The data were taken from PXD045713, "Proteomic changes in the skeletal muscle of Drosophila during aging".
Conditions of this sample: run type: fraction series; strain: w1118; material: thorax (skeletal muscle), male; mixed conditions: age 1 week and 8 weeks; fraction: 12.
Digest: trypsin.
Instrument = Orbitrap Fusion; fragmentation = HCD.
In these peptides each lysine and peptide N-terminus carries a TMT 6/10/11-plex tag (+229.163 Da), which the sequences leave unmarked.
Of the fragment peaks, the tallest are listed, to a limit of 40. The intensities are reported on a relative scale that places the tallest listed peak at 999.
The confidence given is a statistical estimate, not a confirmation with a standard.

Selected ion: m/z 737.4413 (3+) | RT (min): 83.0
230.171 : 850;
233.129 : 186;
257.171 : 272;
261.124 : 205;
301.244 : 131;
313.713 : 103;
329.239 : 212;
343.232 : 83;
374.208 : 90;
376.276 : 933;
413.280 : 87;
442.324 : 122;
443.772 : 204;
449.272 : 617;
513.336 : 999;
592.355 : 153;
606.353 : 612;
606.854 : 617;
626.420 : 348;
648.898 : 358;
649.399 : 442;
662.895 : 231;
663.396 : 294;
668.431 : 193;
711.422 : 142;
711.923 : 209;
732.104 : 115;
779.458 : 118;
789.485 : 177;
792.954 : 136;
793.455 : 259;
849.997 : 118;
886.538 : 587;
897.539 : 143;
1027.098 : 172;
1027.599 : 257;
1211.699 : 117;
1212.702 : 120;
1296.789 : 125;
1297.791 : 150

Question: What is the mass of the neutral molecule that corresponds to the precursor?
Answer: By the relation M = (m/z − 1.00728) × 3, M is 2209.302 Da.

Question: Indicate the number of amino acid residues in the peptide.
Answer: Residue count: 15.

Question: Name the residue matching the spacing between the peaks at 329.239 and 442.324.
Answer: For a gap of 113.085, the match is leucine or isoleucine (L/I), with residue mass 113.084.

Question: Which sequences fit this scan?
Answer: VLSRPDSLNLPYLHK
Estimated probability: 99%
Other contenders: n/a

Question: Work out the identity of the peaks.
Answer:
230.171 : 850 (tag ion);
233.129 : 186 (internal-PY-28);
257.171 : 272 (y2^2);
261.124 : 205 (internal-PY);
301.244 : 131 (a1);
313.713 : 103 (y3^2);
329.239 : 212 (b1);
343.232 : 83 (b4^2);
374.208 : 90 (internal-LPY);
376.276 : 933 (y1);
413.280 : 87 (?);
442.324 : 122 (b2);
443.772 : 204 (y5^2);
449.272 : 617 (b6^2);
513.336 : 999 (y2);
592.355 : 153 (?);
606.353 : 612 (b9^2);
606.854 : 617 (b9^2 isotope);
626.420 : 348 (y3);
648.898 : 358 (?);
649.399 : 442 (?);
662.895 : 231 (b10^2);
663.396 : 294 (b10^2 isotope);
668.431 : 193 (b4-17);
711.422 : 142 (b11^2);
711.923 : 209 (b11^2 isotope);
732.104 : 115 (?);
779.458 : 118 (?);
789.485 : 177 (y4);
792.954 : 136 (b12^2);
793.455 : 259 (b12^2 isotope);
849.997 : 118 (?);
886.538 : 587 (y5);
897.539 : 143 (b6);
1027.098 : 172 (?);
1027.599 : 257 (?);
1211.699 : 117 (b9);
1212.702 : 120 (b9 isotope);
1296.789 : 125 (?);
1297.791 : 150 (?)

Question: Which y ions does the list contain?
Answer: y1, y2, y3, y4 and y5.

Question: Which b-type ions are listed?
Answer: b1, b2, b4, b6, b9, b10, b11 and b12.

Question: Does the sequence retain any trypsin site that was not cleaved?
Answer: No, none.